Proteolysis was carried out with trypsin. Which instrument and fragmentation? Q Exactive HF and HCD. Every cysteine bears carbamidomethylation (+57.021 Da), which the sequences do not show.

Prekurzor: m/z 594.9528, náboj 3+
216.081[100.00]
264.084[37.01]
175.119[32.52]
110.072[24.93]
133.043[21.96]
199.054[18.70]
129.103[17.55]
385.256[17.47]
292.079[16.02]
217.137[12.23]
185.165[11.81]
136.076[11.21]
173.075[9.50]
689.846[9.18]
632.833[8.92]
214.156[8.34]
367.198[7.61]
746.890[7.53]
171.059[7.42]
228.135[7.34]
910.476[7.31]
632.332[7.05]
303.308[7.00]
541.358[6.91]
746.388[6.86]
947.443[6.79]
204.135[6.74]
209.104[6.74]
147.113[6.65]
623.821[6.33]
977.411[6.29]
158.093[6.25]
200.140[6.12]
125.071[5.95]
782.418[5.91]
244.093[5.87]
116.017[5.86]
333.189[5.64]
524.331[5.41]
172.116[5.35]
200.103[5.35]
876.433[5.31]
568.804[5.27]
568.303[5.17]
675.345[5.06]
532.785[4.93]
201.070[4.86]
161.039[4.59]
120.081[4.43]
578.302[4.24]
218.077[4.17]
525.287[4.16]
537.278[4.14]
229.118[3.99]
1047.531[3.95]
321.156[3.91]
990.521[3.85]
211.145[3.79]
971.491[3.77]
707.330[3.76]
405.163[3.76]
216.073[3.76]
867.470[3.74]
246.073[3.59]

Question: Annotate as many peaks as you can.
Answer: 110.072 imm. H; 133.043 a1; 158.093 y1-NH3; 175.119 y1; 264.084 a2; 292.079 b2; 385.256 y3; 405.163 b3; 524.331 y4-NH3; 532.785 y8 2+; 541.358 y4; 568.303 y9 2+; 568.804 y9 2+ M+1; 623.821 y10-NH3 2+; 632.332 y10 2+; 632.833 y10 2+ M+1; 689.846 y11 2+; 746.388 y12 2+; 746.890 y12 2+ M+1; 782.418 y6-NH3; 910.476 y7-NH3; 1047.531 y8-NH3

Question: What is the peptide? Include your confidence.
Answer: CMIDQAHQEERPIR
Estimated confidence: 0.99

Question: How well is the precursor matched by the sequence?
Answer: The deviation from the calculated m/z of 594.9507 is +3.6 ppm.

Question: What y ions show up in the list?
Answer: y1, y3, y4, y8, y9, y10, y11 and y12.

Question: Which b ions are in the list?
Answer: b2 and b3.